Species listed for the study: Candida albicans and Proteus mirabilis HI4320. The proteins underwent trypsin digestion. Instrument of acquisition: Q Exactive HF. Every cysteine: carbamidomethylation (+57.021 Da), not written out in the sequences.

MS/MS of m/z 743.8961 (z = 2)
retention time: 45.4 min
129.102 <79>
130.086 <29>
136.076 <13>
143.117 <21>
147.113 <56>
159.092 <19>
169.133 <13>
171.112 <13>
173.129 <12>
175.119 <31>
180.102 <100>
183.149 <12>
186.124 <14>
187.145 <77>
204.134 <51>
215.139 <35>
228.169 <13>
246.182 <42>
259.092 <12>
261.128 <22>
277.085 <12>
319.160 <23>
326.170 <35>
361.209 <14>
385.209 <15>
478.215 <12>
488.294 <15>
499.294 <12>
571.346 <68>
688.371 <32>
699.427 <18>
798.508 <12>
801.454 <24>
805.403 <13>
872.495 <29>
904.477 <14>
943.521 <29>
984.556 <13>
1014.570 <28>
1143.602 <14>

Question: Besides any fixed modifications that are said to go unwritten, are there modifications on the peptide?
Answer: Modifications to report: none.

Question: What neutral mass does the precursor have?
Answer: Multiplying (m/z − 1.00728) by 2 gives a neutral mass of 1485.778 Da.

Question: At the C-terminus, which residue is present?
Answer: Arginine (R)

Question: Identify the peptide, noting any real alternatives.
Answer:
- TLEEAAALAEANKR 99%

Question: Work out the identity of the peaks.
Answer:
| m/z | ion |
|---|---|
| 175.119 | y1 |
| 488.294 | y4 |
| 688.371 | y6 |
| 801.454 | y7 |
| 872.495 | y8 |
| 943.521 | y9 |
| 1014.570 | y10 |
| 1143.602 | y11 |
| 215.139 | b2 |
| 326.170 | b3-H2O |
| 187.145 | a2 |
| 385.209 | internal ALAE |